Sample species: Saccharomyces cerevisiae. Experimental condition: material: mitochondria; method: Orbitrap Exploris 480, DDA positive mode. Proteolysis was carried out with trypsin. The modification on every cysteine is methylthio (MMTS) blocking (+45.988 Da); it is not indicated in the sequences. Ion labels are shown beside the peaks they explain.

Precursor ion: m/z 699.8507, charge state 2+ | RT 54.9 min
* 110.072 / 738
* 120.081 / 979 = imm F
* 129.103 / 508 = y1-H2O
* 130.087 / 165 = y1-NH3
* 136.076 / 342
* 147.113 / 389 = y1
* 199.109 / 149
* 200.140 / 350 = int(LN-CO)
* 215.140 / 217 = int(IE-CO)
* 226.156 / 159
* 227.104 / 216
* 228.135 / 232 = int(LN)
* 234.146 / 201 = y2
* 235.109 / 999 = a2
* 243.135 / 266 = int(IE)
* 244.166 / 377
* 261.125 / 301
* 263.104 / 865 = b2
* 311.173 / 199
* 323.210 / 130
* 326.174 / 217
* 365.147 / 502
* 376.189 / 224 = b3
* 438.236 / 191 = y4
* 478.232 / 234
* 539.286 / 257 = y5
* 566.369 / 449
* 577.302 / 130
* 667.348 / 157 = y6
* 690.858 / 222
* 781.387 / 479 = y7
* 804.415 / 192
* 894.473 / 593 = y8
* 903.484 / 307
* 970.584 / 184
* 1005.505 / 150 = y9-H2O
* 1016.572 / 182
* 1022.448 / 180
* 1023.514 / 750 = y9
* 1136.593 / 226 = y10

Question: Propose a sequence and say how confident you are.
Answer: DFIELNQTGFSK
P(correct): 99%
Alternative assignments: none found

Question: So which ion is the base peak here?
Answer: The signal at m/z 235.109 corresponds to a2, namely the first 2 residues (DF), charge 1+, minus CO.

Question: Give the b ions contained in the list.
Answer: b2 and b3.

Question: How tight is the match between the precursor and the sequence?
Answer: Using the theoretical m/z of 699.8486, one obtains an error of +3.0 ppm.